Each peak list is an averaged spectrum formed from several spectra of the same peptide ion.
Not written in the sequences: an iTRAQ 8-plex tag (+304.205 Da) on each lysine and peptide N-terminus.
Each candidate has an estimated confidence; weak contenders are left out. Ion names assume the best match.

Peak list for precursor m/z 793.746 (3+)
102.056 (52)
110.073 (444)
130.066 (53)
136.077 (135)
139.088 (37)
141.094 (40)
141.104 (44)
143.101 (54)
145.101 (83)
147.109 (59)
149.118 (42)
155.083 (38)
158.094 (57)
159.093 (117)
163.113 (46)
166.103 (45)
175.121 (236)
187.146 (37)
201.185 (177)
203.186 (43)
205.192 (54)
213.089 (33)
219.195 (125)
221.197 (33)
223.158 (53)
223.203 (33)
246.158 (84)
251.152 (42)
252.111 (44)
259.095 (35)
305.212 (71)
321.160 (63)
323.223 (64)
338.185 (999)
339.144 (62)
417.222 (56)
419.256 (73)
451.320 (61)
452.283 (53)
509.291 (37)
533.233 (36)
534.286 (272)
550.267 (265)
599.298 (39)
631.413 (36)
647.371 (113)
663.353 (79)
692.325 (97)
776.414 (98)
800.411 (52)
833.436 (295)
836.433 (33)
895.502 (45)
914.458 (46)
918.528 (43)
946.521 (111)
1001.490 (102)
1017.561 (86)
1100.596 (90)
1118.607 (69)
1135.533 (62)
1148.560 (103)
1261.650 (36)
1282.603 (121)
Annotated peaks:
102.056  immonium E
110.073  immonium H
136.077  immonium Y
158.094  y(1)-NH3
175.121  y(1)
213.089  internal PD
223.158  internal HI-CO
251.152  internal HI
252.111  internal NH
305.212  tag ion
321.160  y(2)-NH3
338.185  y(2)
339.144  internal SNH
419.256  b(1)
533.233  y(4)-NH3
534.286  b(2)
550.267  y(4)
647.371  b(3)
663.353  y(5)
776.414  b(4)
800.411  y(6)
833.436  b(5)
914.458  y(7)
918.528  a(6)
946.521  b(6)
1001.490  y(8)
1017.561  b(7)
1100.596  b(8)-H2O
1118.607  b(8)
1148.560  y(9)
1261.650  y(10)
Putative peptide: NDIEGLATLFSNHIPDYR - 99%
PTMs: only the fixed ones | Calculated mass: 2378.2173 Da | Species: Escherichia coli | Residues whose order the peaks leave open: P15-D16

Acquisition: The specimen is from Escherichia coli. Fragmentation method: HCD.